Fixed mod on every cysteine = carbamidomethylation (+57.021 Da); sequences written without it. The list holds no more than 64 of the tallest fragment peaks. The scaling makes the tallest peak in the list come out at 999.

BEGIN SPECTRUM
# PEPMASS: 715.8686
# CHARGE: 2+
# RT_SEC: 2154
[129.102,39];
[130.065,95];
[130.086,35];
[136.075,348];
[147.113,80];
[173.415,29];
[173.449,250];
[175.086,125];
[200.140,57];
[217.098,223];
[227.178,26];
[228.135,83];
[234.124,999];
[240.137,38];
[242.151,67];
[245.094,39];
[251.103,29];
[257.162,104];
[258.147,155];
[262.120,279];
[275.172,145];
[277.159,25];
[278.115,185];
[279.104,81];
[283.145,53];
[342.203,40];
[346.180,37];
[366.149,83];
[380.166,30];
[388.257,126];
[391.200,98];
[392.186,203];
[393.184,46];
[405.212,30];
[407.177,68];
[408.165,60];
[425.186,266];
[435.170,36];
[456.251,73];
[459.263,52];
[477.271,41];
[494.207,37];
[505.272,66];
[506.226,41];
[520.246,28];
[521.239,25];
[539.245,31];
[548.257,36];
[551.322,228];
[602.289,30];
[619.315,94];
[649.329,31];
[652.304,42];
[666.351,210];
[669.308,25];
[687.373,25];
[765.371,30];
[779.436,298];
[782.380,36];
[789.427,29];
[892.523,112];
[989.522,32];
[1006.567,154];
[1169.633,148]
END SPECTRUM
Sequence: NFYNIIDYLQK (99%)
Calculated monoisotopic mass: 1429.7242 Da
Bonds covered: 9 of 10
Measured neutral mass: 1429.723 Da
Peak assignments: y1-H2O 129.102 | y1-NH3 130.086 | imm Y 136.075 | y1 147.113 | int(NI-CO) 200.140 | int(II) 227.178 | int(NI) 228.135 | a2 234.124 | int(LQ) 242.151 | b2-NH3 245.094 | y2-H2O 257.162 | y2-NH3 258.147 | b2 262.120 | y2 275.172 | int(YN) 278.115 | int(IID) 342.203 | y3 388.257 | int(YNI) 391.200 | int(IDY) 392.186 | b3-H2O 407.177 | b3-NH3 408.165 | b3 425.186 | int(NIID) 456.251 | int(IIDY) 505.272 | int(DYLQ) 520.246 | y4 551.322 | y5-NH3 649.329 | b5 652.304 | y5 666.351 | y6 779.436 | y7 892.523 | y8-NH3 989.522 | y8 1006.567 | y9 1169.633

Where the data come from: The sample was obtained from Fusobacterium nucleatum subsp. nucleatum ATCC 23726. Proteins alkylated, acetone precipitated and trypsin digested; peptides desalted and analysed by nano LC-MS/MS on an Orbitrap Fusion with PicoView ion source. The proteins had been digested by trypsin. Instrument = Orbitrap Fusion; fragmentation = HCD.